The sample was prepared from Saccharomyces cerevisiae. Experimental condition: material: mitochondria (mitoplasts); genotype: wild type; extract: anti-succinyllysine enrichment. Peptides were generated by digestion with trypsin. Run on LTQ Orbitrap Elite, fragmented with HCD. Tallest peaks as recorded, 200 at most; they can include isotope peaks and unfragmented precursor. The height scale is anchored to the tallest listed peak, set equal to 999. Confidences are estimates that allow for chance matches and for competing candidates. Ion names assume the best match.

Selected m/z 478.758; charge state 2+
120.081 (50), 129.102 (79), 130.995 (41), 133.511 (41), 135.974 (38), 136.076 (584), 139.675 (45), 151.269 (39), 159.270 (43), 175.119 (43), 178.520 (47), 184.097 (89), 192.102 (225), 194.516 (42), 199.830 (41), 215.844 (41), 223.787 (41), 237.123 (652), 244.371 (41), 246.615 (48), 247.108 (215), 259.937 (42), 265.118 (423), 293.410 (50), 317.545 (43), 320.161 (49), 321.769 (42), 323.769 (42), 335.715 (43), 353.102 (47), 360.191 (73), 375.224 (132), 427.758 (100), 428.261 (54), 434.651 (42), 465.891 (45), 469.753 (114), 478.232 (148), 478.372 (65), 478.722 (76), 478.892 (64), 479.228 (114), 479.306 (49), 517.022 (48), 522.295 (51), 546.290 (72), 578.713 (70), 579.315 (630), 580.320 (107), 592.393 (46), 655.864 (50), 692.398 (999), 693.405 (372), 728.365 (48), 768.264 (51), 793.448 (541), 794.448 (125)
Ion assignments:
ion	m/z
y2 +K[+100.0160]K	375.224
y3 +F	522.295
y4 +G	579.315
y5 +L	692.398
y6 +T	793.448
b2 +YT	265.118
y1-H2O	129.102
b2-H2O	247.108
b3-H2O	360.191
a2	237.123
p-H2O++	469.753
LGFK[+100.0160] internal	546.290
imm(F)	120.081
imm(Y)	136.076
y4 isotope	580.320
y5 isotope	693.405
y6 isotope	794.448
ID: YTLGFK[+100.0160]K (confidence 0.80); YTLGFKK[+100.0160] (confidence 0.20)
The site of the modification is ambiguous.
Organism: Saccharomyces cerevisiae; Neutral mass: 955.501 Da